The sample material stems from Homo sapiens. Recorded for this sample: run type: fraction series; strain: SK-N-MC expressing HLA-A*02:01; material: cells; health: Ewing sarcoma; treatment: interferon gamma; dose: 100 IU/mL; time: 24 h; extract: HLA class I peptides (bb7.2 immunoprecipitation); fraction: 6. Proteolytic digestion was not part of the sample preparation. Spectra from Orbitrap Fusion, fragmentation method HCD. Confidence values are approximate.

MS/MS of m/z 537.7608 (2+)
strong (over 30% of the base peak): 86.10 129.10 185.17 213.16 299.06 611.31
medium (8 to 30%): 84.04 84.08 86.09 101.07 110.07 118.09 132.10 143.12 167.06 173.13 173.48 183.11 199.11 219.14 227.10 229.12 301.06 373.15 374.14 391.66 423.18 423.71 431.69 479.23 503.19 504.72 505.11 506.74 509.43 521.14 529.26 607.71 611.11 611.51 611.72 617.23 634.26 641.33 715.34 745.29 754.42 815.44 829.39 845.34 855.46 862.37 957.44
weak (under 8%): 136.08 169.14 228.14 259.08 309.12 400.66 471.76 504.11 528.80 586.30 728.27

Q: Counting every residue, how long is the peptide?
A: It has 9 residues.

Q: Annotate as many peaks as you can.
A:
84.04 imm. E-H2O
86.10 imm. L/I
101.07 imm. Q
118.09 y1
185.17 a2
213.16 b2
228.14 y2-H2O
229.12 y2-NH3
374.14 PEM(ox) internal
503.19 PEM(ox)E internal
529.26 p-NH3++
586.30 b5
617.23 PEM(ox)EN internal
715.34 b6
745.29 PEM(ox)ENQ internal
829.39 b7
845.34 y7-NH3
862.37 y7
957.44 b8

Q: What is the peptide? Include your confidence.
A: {"VLPEM(ox)ENQV": "confident"}

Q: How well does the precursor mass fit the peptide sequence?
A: Calculated m/z: 537.7604; error: +0.7 ppm.

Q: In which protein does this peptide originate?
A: DNA mismatch repair protein Msh2 (MSH2, P43246), residues 257 to 265.